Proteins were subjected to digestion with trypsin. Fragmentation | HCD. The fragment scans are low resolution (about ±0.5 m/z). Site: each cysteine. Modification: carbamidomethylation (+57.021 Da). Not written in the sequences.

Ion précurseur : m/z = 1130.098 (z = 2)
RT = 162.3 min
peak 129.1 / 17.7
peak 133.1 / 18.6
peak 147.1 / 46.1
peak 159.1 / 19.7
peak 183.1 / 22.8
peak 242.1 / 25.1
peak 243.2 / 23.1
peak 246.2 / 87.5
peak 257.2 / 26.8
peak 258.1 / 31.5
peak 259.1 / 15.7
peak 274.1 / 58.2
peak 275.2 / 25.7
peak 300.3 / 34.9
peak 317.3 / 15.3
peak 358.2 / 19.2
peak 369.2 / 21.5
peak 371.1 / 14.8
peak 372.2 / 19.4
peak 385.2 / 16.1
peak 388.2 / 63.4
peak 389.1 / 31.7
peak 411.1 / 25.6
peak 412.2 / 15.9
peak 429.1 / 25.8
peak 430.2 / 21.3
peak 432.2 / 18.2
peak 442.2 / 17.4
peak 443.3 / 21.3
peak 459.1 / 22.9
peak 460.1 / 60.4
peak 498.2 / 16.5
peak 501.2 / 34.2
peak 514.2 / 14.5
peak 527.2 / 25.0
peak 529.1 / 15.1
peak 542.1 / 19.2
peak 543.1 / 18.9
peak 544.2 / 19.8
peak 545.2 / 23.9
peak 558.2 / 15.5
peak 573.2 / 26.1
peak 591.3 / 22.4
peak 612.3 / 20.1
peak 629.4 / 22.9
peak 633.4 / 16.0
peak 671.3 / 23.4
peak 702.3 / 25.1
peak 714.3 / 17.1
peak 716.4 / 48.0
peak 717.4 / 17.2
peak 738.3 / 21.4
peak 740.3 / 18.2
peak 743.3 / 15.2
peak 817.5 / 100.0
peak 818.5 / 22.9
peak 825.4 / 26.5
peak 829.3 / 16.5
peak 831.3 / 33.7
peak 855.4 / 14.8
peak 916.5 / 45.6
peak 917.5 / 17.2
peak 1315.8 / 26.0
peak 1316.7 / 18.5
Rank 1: CLN[Deamidated]ALEELGTLQVTSQILQK (99%)
Formula: C97H167N25O34S; Explained intensity: 55%; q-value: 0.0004; Residues whose order the peaks leave open: C1-L2, N3-A4, G9-Q12, L18-Q19
Fragment assignments:
y1: 147.1
y3: 388.2
y4: 501.2
y5: 629.4
y6: 716.4
y7: 817.5
y8: 916.5
y12: 1315.8
b2: 274.1
b4: 460.1
b5: 573.2
b6: 702.3
b7: 831.3
y2-H2O: 257.2
y2-NH3: 258.1
y5-NH3: 612.3
b3-H2O: 371.1
b3-NH3: 372.2
b4-H2O: 442.2
a1: 133.1
a2: 246.2
a4: 432.2
a5: 545.2
y6 isotope: 717.4
y7 isotope: 818.5
y8 isotope: 917.5
y12 isotope: 1316.7